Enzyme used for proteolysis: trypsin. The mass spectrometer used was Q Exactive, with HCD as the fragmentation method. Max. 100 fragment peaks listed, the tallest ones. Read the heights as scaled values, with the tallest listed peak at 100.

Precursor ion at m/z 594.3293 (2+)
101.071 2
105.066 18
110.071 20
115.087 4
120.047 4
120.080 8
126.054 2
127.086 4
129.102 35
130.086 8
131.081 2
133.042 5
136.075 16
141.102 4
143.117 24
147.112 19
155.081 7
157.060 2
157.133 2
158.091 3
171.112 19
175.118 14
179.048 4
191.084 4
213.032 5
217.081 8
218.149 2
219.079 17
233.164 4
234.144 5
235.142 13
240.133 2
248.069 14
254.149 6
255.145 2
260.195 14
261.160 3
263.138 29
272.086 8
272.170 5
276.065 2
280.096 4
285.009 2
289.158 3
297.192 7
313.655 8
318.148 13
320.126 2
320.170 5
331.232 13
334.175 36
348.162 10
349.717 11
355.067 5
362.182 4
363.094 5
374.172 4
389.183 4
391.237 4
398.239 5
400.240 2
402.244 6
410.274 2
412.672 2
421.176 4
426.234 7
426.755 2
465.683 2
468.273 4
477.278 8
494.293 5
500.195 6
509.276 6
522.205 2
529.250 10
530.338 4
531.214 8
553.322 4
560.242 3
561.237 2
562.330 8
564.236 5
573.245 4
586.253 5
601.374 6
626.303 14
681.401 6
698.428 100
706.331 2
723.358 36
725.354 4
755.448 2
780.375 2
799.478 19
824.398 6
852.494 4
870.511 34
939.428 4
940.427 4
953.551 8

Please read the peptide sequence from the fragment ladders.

From precursor m/z 594.3293 and charge 2+, the neutral mass comes to 1186.644 Da.

y ladder (C-terminus first), start = water + proton (19.018):
y1 175.118: +156.100 = R
y2 289.158: +114.040 = N
y3 402.244: +113.086 = L/I
y4 530.338: +128.094 = K
y5 601.374: +71.036 = A
y6 698.428: +97.054 = P
y7 799.478: +101.050 = T
y8 870.511: +71.033 = A
Delta mass, final y ion to intact peptide (MH+): 317.14 = residues not identified by this step

Starting from a proton (1.007), the b series reads from the N-terminus:
b2 171.112: +170.105 = a gap, perhaps A + V, or G + L/I
b3 318.148: +147.036 = M(+15.99)
b4 389.183: +71.035 = A

Combined: [170.105]M(ox)ATPAKLNR. These steps give only the mass of each gap. L = Leu or Ile.

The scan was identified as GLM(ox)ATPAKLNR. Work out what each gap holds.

The gap of 170.105 is GL, calculated 170.106.
Total: 1186.649 Da calculated, 1186.644 Da from the precursor.

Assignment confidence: very strong, 99%
Fragment annotation:
175.118: y1
289.158: y2
402.244: y3
530.338: y4
601.374: y5
698.428: y6
349.717: y6 2+
799.478: y7
400.240: y7 2+
870.511: y8
509.276: y9 2+
171.112: b2
318.148: b3
389.183: b4
158.091: y1-NH3
681.401: y6-NH3
391.237: y7-H2O 2+
852.494: y8-H2O
426.755: y8-H2O 2+
953.551: y9-CH4SO
477.278: y9-CH4SO 2+
254.149: b3-CH4SO
426.234: b5-CH4SO
143.117: a2
562.330: precursor-CH4SO 2+
297.192: internal-PAK
320.126: internal-M(ox)AT
398.239: internal-TPAK
410.274: internal-PAKL
Further peaks fit a co-eluting peptide: SC(cam)DTPPPC(cam)PR, 2+, precursor 593.75. Ions: b2 248.069, y2 272.170, b3 363.094, y4 529.250, y5 626.303, y6 723.358, y7 824.398, y8 939.428